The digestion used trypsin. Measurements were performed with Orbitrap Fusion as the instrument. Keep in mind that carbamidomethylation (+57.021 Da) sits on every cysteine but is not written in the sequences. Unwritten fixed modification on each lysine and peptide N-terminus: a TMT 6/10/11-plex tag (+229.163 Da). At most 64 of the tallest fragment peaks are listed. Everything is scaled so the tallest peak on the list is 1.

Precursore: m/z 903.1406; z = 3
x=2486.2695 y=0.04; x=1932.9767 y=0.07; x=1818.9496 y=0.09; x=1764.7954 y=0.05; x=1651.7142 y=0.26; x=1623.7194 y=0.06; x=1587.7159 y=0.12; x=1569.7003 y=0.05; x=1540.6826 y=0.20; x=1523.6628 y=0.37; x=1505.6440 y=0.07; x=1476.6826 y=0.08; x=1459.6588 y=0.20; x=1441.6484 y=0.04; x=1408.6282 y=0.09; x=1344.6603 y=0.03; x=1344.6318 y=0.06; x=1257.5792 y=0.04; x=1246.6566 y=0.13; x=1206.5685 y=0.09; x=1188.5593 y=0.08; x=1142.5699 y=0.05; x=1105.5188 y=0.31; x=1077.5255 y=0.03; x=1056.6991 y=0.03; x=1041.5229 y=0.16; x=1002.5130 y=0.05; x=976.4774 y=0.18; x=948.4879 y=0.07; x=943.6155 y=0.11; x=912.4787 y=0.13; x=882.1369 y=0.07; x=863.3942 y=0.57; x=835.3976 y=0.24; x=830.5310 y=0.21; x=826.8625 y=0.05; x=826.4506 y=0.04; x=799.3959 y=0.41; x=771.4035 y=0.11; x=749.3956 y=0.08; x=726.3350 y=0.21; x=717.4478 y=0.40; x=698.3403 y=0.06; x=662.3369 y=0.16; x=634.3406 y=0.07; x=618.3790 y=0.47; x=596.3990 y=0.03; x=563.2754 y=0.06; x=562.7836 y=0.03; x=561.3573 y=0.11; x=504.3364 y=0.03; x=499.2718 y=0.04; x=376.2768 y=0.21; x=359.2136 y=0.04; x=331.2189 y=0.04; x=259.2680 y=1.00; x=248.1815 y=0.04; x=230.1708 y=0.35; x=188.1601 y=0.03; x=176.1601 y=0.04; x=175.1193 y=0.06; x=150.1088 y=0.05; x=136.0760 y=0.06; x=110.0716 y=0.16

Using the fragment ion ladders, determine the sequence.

The precursor appears at m/z 903.1406 with charge 3+; its neutral mass is 2706.400 Da.

Start at 19.018 (water plus a proton) and follow the y series from the C-terminus:
y1 376.2768: +357.2590 = K(+229.16)
y2 504.3364: +128.0596 = Q
y3 561.3573: +57.0209 = G
y4 618.3790: +57.0217 = G
y5 717.4478: +99.0688 = V
y6 830.5310: +113.0832 = L/I
y7 943.6155: +113.0845 = L/I
y8 1056.6991: +113.0836 = L/I
What remains between the final y ion and the whole peptide (MH+)? 1650.71 = a stretch of undetermined residues

b ions: N-terminus first, starting mass one proton (1.007):
b1 359.2136: +358.2063 = E with the terminal +229.16
b3 563.2754: +204.0618 = a gap consistent with G + M(+15.99)
b4 726.3350: +163.0596 = Y
b5 863.3942: +137.0592 = H
b6 976.4774: +113.0832 = L/I
b7 1105.5188: +129.0414 = E
b8 1206.5685: +101.0497 = T
b10 1408.6282: +202.0597 = a gap consistent with A + M, or D + S
b11 1523.6628: +115.0346 = D
b12 1651.7142: +128.0514 = Q
b13 1764.7954: +113.0812 = L/I

These steps get as far as E{204.0618}YHLET{202.0597}DQLLLVGGQK, leaving the gaps open. Read L as L or I.

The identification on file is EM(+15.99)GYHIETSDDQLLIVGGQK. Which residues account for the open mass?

Gap 204.0618 -> M(+15.99)G (204.057)
Gap 202.0597 -> SD (202.059)
Its calculated mass is 2706.394 Da, and the precursor gives 2706.400.

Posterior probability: 99%
Peak identities: immonium H 110.0716, immonium Y 136.0760, intact tag 230.1708, a1 331.2189, b1 359.2136, y1 376.2768, b3-CH4SO 499.2718, y2 504.3364, y3 561.3573, b3 563.2754, y4 618.3790, b4-CH4SO 662.3369, a4 698.3403, y5 717.4478, b4 726.3350, b5-CH4SO 799.3959, y6 830.5310, a5 835.3976, b5 863.3942, b6-CH4SO 912.4787, y7 943.6155, a6 948.4879, b6 976.4774, b7-CH4SO 1041.5229, y8 1056.6991, a7 1077.5255, b7 1105.5188, b8-CH4SO 1142.5699, b8-H2O 1188.5593, b8 1206.5685, b10-CH4SO 1344.6318, b10 1408.6282, b11-CH4SO 1459.6588, b11-H2O 1505.6440, b11 1523.6628, b12-CH4SO 1587.7159, a12 1623.7194, b12 1651.7142, b13 1764.7954